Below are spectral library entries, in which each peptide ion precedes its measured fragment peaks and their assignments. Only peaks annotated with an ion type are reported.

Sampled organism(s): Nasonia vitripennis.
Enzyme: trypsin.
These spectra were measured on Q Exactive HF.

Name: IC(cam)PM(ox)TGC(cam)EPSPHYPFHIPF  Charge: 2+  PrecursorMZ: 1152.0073
[
263.138: 100.0 (y2)
274.121: 44.4 (b2)
346.141: 27.7 (int PM(ox)T)
382.186: 26.7 (int PFH)
495.270: 49.8 (y4-H2O)
692.230: 36.6 (int PM(ox)TGC(cam)E)
757.398: 28.0 (y6)
964.401: 73.4 (b16(2+))
966.934: 24.1 (y16(2+))
983.449: 37.4 (y17-CH4SO(2+))
1015.448: 86.4 (y17(2+))
1020.933: 24.5 (b17(2+))
1154.571: 21.8 (y9)
1338.662: 64.3 (y11)
1546.606: 27.3 (b13)
1684.748: 24.4 (y14)
1785.828: 39.0 (y15)
2029.877: 23.3 (y17)
]
How sure: confident

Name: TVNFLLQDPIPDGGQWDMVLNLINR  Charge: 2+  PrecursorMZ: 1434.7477
[
262.118: 9.2 (int NF)
289.161: 14.6 (y2)
315.165: 16.4 (b3)
375.201: 15.6 (int NFL)
402.245: 10.9 (y3)
434.238: 7.5 (a4)
444.223: 7.1 (b4-H2O)
458.239: 7.9 (int MVLN)
462.233: 23.0 (b4)
488.285: 6.3 (int NFLL)
515.327: 7.3 (y4)
557.306: 21.3 (b5-H2O)
575.319: 16.2 (b5)
629.374: 15.0 (y5)
670.391: 13.9 (b6-H2O)
671.383: 7.6 (b6-NH3)
688.402: 11.7 (b6)
742.456: 23.0 (y6)
841.532: 6.4 (y7)
864.426: 6.5 (y15(2+))
864.924: 8.5 (y15(2+) iso1)
913.475: 6.3 (b8-H2O)
931.489: 10.7 (b8)
972.564: 19.9 (y8)
1087.596: 6.9 (y9)
1141.625: 7.3 (b10)
1273.666: 9.7 (y10)
1515.771: 34.1 (y13)
1710.828: 9.0 (y15-NH3)
1727.851: 100.0 (y15)
1937.996: 77.2 (y17)
2053.020: 25.2 (y18)
2164.071: 9.4 (y19-NH3)
2181.079: 7.1 (y19)
]
How sure: fairly confident

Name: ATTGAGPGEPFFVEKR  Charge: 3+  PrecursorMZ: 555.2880
[
120.081: 67.4 (immonium F)
145.097: 29.2 (a2)
155.081: 27.4 (b2-H2O)
173.092: 24.4 (b2)
175.119: 65.2 (y1)
212.102: 17.6 (int GPG)
284.122: 21.0 (int PGE)
303.213: 30.4 (y2)
461.758: 24.7 (y7(2+))
531.329: 18.2 (y4)
603.319: 32.3 (y10(2+))
631.827: 36.1 (y11(2+))
695.855: 19.7 (y13(2+))
696.352: 20.0 (y13(2+) iso1)
922.513: 100.0 (y7)
]
How sure: confident